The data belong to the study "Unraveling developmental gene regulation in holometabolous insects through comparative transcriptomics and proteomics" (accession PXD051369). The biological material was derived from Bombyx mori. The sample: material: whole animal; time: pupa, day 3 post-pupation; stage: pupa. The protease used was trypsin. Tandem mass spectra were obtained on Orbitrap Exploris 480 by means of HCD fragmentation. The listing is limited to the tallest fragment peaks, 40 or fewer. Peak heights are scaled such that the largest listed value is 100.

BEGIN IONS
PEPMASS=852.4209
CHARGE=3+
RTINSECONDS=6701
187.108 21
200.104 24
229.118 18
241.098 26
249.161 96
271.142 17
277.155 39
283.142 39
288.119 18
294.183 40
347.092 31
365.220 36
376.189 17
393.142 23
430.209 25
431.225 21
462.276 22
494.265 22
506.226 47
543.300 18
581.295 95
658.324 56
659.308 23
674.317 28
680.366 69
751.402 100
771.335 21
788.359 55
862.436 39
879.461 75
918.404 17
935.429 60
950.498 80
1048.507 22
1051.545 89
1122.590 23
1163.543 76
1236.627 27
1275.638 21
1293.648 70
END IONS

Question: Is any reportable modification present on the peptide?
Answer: Negative.

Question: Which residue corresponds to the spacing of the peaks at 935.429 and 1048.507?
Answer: The peaks are 113.078 apart, matching leucine or isoleucine (L/I) with residue mass 113.084.

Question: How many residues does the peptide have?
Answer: A total of 26 residues.

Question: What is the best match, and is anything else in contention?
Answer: LYGGDPANFLDVGGGATAQAVSEAFK (99%)

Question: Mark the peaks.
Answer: 187.108 (internal VS); 200.104 (internal AQ); 229.118 (internal LD); 249.161 (a2); 271.142 (internal AQA); 277.155 (b2); 283.142 (internal PAN); 288.119 (internal SEA); 294.183 (y2); 365.220 (y3); 376.189 (internal FLD); 393.142 (internal YGGD); 430.209 (internal PANF); 431.225 (y8-18^2); 494.265 (y4); 506.226 (b5); 581.295 (y5); 658.324 (internal PANFLD); 674.317 (b7); 680.366 (y6); 751.402 (y7); 771.335 (b8-17); 788.359 (b8); 862.436 (y8-17); 879.461 (y8); 918.404 (b9-17); 935.429 (b9); 950.498 (y9); 1048.507 (b10); 1051.545 (y10); 1122.590 (y11); 1163.543 (b11); 1236.627 (y13); 1275.638 (y14-18); 1293.648 (y14)

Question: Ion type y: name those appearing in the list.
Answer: y2, y3, y4, y5, y6, y7, y8, y9, y10, y11, y13 and y14.

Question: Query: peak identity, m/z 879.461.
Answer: The peak at m/z 879.461 belongs to y8, i.e. the last 8 residues (QAVSEAFK), charge 1+.

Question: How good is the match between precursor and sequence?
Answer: The calculated m/z comes out at 852.4186, for an error of +2.7 ppm.